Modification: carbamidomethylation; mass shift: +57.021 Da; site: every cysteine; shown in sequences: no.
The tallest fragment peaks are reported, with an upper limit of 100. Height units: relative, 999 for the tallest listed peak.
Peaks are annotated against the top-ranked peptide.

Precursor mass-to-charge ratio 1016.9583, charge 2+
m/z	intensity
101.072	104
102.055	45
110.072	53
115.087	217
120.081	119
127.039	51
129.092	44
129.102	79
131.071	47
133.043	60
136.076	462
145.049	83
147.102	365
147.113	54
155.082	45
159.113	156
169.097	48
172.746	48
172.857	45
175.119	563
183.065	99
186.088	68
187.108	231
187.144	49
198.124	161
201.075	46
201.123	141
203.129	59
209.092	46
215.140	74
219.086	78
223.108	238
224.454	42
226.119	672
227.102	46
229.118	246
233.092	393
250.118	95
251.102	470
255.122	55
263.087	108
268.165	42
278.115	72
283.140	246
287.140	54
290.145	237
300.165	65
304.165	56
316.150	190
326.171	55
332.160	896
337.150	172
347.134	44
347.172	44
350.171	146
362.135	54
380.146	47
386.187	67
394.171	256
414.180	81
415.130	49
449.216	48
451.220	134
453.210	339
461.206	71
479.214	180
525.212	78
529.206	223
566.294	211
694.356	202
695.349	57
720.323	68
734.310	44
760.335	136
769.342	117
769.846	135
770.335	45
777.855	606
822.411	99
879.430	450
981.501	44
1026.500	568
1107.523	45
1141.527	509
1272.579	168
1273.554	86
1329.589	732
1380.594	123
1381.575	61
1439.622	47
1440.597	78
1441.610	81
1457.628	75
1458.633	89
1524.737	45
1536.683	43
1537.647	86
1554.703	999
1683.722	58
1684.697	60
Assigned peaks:
y1 175.119
y2 290.145
y3 453.210
y4 566.294
y5 694.356
y6 822.411
y7 879.430
y8 1026.500
y9 1141.527
y10 1272.579
y11 1329.589
y13 1554.703
y13^2 777.855
b2 251.102
b3 350.171
b4 479.214
y12-H2O^2 720.323
y13-H2O 1536.683
y13-NH3^2 769.342
b2-H2O 233.092
b3-H2O 332.160
b4-H2O 461.206
a2 223.108
a4 451.220
SV-CO internal 159.113
SV-H2O internal 169.097
QG internal 186.088
SV internal 187.108
PQ-CO internal 198.124
VE-CO internal 201.123
EP-H2O internal 209.092
PQ internal 226.119
EP internal 227.102
VE internal 229.118
PQG internal 283.140
SVE internal 316.150
VEP internal 326.171
PQGM internal 414.180
PQGMD internal 529.206
immonium Q 101.072
immonium E 102.055
immonium F 120.081
immonium Y 136.076
y13-NH3^2 13C 769.846
Candidate peptides: {"YSVEPQGMDFGQQLYDR": 0.99}
Mods: none
Formula: C89H129N23O30S
Calculated monoisotopic mass: 2031.8996 Da
Precursor mass error: +1.2 ppm
Matched intensity: 73%
Bonds covered: 14 of 16
Neutral mass: 2031.902 Da
Order not shown by the fragments: Y1-S2, P5-Q6

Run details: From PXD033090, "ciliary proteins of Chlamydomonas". organism=Chlamydomonas reinhardtii. Conditions of this sample: strain: 21gr (CC-1690, mt+); genotype: wild type; material: cilia. Proteolysis was carried out with trypsin. The instrument was Q Exactive HF, and the fragmentation method was HCD.